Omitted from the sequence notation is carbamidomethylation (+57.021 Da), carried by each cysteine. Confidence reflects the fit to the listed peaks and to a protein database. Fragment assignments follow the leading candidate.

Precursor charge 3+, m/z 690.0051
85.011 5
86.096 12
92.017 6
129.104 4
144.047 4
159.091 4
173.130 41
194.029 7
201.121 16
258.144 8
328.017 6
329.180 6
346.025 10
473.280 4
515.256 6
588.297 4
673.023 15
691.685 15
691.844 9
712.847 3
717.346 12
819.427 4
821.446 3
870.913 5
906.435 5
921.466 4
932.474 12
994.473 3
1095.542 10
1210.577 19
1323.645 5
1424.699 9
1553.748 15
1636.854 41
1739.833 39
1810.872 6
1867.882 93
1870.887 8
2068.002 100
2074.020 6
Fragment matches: immonium L/I at 86.096 | immonium W at 159.091 | a2 at 173.130 | b2 at 201.121 | b3 at 258.144 | b4 at 329.180 | y4 at 473.280 | b5 at 515.256 | y12++ at 712.847 | y6 at 717.346 | y8 at 932.474 | y9 at 1095.542 | y10 at 1210.577 | y11 at 1323.645 | y12 at 1424.699 | y13 at 1553.748 | y14 at 1739.833 | y15 at 1810.872 | y16 at 1867.882 | precursor at 2068.002
Sequence: SLGAWETIDYSKEDVAQR, near certain
Mods: none; Molecular formula: C90H138N24O32; Share of listed intensity explained: 72%; Bonds covered: 11 of 17; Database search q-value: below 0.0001; Precursor neutral mass: 2066.993 Da

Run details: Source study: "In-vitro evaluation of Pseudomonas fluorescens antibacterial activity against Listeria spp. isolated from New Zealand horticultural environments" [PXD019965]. Species of origin: Pseudomonas fluorescens. The sample: material: cells; medium: BHI broth; time: 24 h growth; extract: whole-cell lysate, tryptic digest. The digestion used trypsin. Spectra were acquired on TripleTOF 6600.